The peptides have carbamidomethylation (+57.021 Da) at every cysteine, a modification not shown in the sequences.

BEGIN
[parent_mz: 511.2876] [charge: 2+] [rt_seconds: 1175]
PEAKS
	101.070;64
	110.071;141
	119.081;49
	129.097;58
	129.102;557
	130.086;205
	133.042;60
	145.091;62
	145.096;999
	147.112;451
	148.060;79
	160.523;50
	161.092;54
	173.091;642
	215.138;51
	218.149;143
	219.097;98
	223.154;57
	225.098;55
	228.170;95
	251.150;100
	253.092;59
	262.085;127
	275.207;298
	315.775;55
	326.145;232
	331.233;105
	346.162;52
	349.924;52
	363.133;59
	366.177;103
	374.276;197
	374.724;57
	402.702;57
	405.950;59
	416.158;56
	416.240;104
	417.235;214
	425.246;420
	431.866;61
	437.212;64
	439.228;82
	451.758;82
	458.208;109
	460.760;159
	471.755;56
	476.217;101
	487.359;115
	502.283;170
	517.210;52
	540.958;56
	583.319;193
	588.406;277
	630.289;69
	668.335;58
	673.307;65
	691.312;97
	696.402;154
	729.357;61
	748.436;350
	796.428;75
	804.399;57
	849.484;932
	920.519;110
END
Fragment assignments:
m/z 147.112: y1
m/z 275.207: y2
m/z 374.276: y3
m/z 487.359: y4
m/z 588.406: y5
m/z 748.436: y6
m/z 374.724: y6^2
m/z 849.484: y7
m/z 425.246: y7^2
m/z 920.519: y8
m/z 460.760: y8^2
m/z 173.091: b2
m/z 129.102: y1-H2O
m/z 130.086: y1-NH3
m/z 416.240: y7-H2O^2
m/z 451.758: y8-H2O^2
m/z 416.158: b4-H2O
m/z 517.210: b5-H2O
m/z 630.289: b6-H2O
m/z 729.357: b7-H2O
m/z 145.096: a2
m/z 502.283: precursor-H2O^2
m/z 215.138: int TI
m/z 228.170: int VK
m/z 262.085: int TC
m/z 363.133: int TCT
m/z 476.217: int TCTI
m/z 133.042: imm. C(cam)
Likeliest peptide: TATCTIVKK
Conf.: confident
Calculated mass: 1020.5638 Da
Precursor error: -3.1 ppm
Bonds covered: 8 of 8
Organism: Flavobacterium johnsoniae
Neutral mass: 1020.561 Da
Stretches of unproven order: none

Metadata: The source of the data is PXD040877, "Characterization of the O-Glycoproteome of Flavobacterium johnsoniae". The sample is from Flavobacterium johnsoniae UW101. Experimental condition: strain: UW101; extract: SDS-PAGE gel bands, trypsin digest. Digestion was done with trypsin. Mass spectrometer: Orbitrap Fusion Lumos.